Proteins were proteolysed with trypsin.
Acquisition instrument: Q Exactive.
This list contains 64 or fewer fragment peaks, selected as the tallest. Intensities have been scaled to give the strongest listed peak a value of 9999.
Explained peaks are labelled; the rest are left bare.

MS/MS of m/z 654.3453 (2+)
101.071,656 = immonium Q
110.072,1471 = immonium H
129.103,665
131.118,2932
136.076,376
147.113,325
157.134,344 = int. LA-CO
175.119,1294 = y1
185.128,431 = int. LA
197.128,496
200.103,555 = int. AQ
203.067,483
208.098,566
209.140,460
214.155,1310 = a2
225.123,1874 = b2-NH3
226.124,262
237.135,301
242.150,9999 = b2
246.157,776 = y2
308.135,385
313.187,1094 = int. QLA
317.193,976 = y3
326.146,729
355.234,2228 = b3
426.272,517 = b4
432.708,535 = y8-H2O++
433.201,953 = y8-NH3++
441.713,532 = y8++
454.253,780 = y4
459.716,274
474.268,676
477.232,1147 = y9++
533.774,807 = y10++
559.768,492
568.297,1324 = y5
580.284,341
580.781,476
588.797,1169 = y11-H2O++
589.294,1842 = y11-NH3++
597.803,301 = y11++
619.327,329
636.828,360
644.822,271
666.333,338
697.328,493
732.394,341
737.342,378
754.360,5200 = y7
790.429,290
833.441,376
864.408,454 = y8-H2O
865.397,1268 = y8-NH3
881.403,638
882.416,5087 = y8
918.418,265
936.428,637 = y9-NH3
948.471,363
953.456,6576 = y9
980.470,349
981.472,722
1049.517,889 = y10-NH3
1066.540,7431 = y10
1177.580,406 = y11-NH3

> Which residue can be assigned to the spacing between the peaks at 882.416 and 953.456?
Difference 71.040, in line with alanine (A) (residue mass 71.037).

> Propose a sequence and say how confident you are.
- IQLAQGENHAAR, 99%

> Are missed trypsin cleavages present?
The peptide contains none.

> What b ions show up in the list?
b2, b3 and b4.